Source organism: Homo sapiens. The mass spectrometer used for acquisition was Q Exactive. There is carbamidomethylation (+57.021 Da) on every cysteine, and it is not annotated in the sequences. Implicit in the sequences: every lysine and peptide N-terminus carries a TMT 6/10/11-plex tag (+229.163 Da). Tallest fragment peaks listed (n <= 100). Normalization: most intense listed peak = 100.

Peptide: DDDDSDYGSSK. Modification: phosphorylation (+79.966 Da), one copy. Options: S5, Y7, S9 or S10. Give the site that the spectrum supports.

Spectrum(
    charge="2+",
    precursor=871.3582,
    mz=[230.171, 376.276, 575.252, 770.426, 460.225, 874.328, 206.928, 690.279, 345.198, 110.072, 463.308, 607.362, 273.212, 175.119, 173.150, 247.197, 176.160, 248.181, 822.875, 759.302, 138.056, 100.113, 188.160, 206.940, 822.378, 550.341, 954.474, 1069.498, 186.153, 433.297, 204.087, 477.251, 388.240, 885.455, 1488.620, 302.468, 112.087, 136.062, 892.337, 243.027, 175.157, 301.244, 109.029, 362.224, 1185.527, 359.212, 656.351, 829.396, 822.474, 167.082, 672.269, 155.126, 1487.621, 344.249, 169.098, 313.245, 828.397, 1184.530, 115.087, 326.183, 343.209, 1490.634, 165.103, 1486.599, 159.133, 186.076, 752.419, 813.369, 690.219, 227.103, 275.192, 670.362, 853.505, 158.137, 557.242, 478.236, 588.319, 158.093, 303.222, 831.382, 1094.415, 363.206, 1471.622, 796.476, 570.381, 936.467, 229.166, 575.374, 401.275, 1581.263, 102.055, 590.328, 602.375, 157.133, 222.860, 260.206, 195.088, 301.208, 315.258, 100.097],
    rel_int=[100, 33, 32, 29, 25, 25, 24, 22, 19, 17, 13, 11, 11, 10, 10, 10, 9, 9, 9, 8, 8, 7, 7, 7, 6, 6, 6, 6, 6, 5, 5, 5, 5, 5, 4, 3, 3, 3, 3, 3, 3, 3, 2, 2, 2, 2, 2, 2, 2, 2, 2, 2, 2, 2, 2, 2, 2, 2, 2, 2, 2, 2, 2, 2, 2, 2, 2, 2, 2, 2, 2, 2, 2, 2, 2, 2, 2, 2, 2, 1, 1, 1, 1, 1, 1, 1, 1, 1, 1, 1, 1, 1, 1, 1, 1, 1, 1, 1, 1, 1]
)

A fit to y5 at 770.426 and y6 at 885.455 is obtained with S5 and not with Y7. S5 fits y3 at 550.341, y4 at 607.362 and y5 at 770.426; the alternative, S9, fails to. Supporting ion data: y2 at 463.308, y4 at 607.362 and y5 at 770.426. Fit: S5, not S10. The position is S5, as in DDDDS[Phospho]DYGSSK.

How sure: 90%
Annotation: y1 at 376.276 | y2 at 463.308 | y3 at 550.341 | y4 at 607.362 | y5 at 770.426 | y6 at 885.455 | b1 at 345.198 | b2 at 460.225 | b3 at 575.252 | b4 at 690.279 | y5-18 at 752.419 | y7-98 at 954.474 | y8-98 at 1069.498 | y9-98 at 1184.530 | b3-18 at 557.242 | b4-18 at 672.269 | b5-98 at 759.302 | b6-98 at 874.328 | b8-98 at 1094.415 | precursor-98(2+) at 822.378 | intact tag at 230.171 | precursor-98(2+)+i at 822.875 | y9-98+i at 1185.527